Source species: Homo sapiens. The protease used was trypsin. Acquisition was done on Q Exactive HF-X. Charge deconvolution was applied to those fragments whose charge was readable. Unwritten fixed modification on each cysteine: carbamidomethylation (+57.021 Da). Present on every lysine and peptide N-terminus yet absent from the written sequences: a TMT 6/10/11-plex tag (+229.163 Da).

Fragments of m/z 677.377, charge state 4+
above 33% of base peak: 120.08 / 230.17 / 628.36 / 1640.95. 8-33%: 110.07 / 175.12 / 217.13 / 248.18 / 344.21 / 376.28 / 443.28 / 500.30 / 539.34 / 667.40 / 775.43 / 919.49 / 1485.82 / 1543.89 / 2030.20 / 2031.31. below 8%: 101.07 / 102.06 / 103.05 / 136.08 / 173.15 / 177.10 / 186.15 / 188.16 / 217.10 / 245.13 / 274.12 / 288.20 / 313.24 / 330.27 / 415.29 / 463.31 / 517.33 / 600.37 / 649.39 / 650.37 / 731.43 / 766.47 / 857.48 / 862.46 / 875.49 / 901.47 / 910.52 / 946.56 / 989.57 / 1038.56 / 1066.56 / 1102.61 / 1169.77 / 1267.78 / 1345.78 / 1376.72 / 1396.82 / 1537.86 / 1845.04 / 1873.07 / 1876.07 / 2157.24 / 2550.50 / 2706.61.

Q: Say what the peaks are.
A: 101.07 Q immonium | 102.06 E immonium | 120.08 F immonium | 136.08 Y immonium | 217.13 int FP-CO | 230.17 whole tag | 245.13 int FP | 344.21 b1 | 376.28 y1 | 415.29 a2 | 443.28 b2 | 500.30 b3 | 539.34 y2 | 600.37 a4 | 628.36 b4 | 649.39 y3-H2O | 650.37 y3-NH3 | 667.40 y3 | 731.43 int PFEK | 766.47 y4 | 775.43 b5 | 862.46 b6 | 875.49 int PFEKGS | 901.47 b7-H2O | 910.52 y6 | 919.49 b7 | 1038.56 a8 | 1066.56 b8 | 1267.78 y7 | 1396.82 y8 | 1543.89 y9 | 1640.95 y10 | 1845.04 y12

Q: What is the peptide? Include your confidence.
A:
- NVGQFSGFPFEKGSVQYK, confident

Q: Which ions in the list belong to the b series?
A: b1, b2, b3, b4, b5, b6, b7 and b8.

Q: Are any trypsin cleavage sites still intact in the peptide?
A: 1, on the C-terminal side of K12.